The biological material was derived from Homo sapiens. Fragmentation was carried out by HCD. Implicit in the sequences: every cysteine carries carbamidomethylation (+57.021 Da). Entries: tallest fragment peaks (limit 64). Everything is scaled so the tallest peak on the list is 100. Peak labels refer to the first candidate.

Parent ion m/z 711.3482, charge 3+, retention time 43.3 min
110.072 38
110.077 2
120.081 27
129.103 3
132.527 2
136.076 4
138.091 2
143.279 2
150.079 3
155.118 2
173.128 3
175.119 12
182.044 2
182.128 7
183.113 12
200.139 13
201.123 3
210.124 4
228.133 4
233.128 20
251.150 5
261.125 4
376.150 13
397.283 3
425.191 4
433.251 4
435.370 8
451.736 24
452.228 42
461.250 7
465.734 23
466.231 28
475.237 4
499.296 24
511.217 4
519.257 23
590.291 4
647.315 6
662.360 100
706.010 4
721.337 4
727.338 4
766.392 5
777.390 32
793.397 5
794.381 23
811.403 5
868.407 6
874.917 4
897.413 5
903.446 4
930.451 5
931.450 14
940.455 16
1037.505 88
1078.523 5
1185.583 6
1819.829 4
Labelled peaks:
  110.072 Imm-H
  120.081 Imm-F
  136.076 Imm-Y
  175.119 y1
  200.139 a2
  210.124 b2-H2O
  228.133 b2
  233.128 int. PY-CO
  251.150 int. LH
  261.125 int. PY
  376.150 int. PYD
  461.250 b4-NH3
  465.734 b8-H2O^2+
  466.231 b8-NH3^2+
  499.296 y4
  519.257 y8^2+
  590.291 b5-NH3
  647.315 b6-NH3
  662.360 y5
  727.338 b12-NH3^2+
  777.390 y6
  793.397 b7-H2O
  794.381 b7-NH3
  811.403 b7
  930.451 b8-H2O
  931.450 b8-NH3
  940.455 y7
  1037.505 y8
  1078.523 b9-NH3
Peptide: QVLHEGFHFPYDYPNLR [99%]
Formula: C101H138N26O26
Calculated mass: 2131.0276 Da
Intensity explained: 75%
Bonds covered: 8 of 16
Protein's organism: Homo sapiens
Order not fixed by the main ion series: Q1-V2, L3-F7, H8-F9, P14-L16